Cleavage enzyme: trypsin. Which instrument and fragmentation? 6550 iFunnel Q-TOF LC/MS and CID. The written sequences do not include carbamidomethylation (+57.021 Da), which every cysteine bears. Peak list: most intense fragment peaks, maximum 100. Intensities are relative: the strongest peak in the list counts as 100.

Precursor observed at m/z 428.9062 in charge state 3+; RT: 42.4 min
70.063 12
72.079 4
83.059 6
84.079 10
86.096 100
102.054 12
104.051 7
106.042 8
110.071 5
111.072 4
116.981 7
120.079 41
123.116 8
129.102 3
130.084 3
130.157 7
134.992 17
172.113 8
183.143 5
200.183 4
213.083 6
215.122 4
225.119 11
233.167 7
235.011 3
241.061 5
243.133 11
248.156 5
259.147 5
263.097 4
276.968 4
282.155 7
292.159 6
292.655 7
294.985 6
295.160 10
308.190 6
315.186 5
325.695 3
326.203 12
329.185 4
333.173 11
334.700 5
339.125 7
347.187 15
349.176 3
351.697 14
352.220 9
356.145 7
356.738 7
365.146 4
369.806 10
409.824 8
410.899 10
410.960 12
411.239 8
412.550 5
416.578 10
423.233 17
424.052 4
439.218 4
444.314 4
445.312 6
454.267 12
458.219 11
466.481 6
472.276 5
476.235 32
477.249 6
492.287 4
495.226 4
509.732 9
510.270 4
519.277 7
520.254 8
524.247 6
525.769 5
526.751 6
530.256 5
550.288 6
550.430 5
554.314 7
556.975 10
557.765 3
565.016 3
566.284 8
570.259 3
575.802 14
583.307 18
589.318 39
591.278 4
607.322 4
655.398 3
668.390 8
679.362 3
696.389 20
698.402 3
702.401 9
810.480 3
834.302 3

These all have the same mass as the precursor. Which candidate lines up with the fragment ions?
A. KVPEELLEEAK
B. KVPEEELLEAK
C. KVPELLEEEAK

A, KVPEELLEEAK. Compare the matched b and y ions: 9 for A, 5 for B and 3 for C.

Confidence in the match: 98%
Annotation:
m/z 70.063: imm. P
m/z 72.079: imm. V
m/z 84.079: imm. K-NH3
m/z 86.096: imm. L/I
m/z 102.054: imm. E
m/z 129.102: y(1)-H2O
m/z 130.084: y(1)-NH3
m/z 292.159: b(5)++
m/z 295.160: y(5)++
m/z 329.185: y(3)-H2O
m/z 347.187: y(3)
m/z 356.145: PEE internal
m/z 423.233: precursor-NH3+++
m/z 454.267: b(4)
m/z 458.219: y(4)-H2O
m/z 476.235: y(4)
m/z 525.769: b(9)-NH3++
m/z 566.284: b(5)-NH3
m/z 583.307: b(5)
m/z 589.318: y(5)
m/z 679.362: b(6)-NH3
m/z 696.389: b(6)
m/z 702.401: y(6)